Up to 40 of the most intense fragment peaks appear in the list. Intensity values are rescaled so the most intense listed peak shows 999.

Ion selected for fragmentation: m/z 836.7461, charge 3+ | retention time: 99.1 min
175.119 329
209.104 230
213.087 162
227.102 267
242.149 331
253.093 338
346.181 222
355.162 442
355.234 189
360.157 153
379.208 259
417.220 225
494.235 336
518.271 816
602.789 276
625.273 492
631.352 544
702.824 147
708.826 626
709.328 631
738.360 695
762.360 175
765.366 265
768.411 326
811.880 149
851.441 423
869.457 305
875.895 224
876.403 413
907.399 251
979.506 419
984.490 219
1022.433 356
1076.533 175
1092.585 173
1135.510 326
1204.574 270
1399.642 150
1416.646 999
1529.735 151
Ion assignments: {"y1": 175.119, "y4": 346.181, "y5": 417.220, "y6": 518.271, "y7": 631.352, "y8": 768.411, "y9": 869.457, "y10": 984.490, "y12": 1204.574, "y12++": 602.789, "y14": 1416.646, "y14++": 708.826, "y15": 1529.735, "y15++": 765.366, "b3": 242.149, "b4": 379.208, "b5": 494.235, "b6": 625.273, "b7": 738.360, "b8": 851.441, "b9": 979.506, "b10": 1092.585, "b15-NH3++": 811.880, "internal-PD": 213.087, "internal-HD": 253.093, "internal-ILQ": 355.234, "internal-DMI": 360.157, "y14++ isotope": 709.328}
Interpretation: AAVHDMILQLPDGYDTHITAGGGR
Conf.: near certain
Elemental formula: C108H170N32O35S
Bonds covered: 17 of 23
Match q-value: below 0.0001
Taxon: Ruegeria pomeroyi

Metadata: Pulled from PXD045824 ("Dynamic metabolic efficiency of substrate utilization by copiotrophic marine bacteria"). Species in the dataset: Alteromonas macleodii and Ruegeria pomeroyi DSS-3. Sample conditions: strain: DSS-3; material: cells; medium: acetate. Enzyme used for proteolysis: trypsin. Data acquired on Orbitrap Fusion.